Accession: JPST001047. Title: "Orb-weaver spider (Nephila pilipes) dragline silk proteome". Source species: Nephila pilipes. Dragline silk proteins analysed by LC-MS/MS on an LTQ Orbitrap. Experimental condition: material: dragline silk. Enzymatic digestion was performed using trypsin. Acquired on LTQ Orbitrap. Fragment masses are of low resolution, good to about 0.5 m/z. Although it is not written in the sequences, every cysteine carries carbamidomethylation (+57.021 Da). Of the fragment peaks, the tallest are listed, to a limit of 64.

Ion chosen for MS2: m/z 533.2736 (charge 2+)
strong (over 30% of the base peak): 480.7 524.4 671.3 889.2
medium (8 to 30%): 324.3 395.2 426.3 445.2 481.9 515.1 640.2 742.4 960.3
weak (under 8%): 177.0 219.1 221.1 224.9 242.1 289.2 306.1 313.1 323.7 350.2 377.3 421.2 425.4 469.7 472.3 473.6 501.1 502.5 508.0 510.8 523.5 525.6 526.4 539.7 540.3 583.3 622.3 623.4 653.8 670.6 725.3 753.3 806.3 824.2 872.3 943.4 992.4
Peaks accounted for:
m/z 177.0: y2
m/z 324.3: y3
m/z 395.2: y4
m/z 640.2: y6
m/z 753.3: y7
m/z 824.2: y8
m/z 242.1: b2
m/z 313.1: b3
m/z 426.3: b4
m/z 671.3: b6
m/z 742.4: b7
m/z 889.2: b8
m/z 960.3: b9
m/z 306.1: y3-H2O
m/z 508.0: y5-H2O
m/z 806.3: y8-H2O
m/z 725.3: b7-NH3
m/z 872.3: b8-NH3
m/z 943.4: b9-NH3
m/z 524.4: precursor-H2O²⁺
Peptide candidates:
1. LQALNMAFAS (confidence 0.99)
Mods: none
Chemical formula: C47H76N12O14S
Precursor mass error: +0.2 ppm
Specificity: one end was not made by the enzyme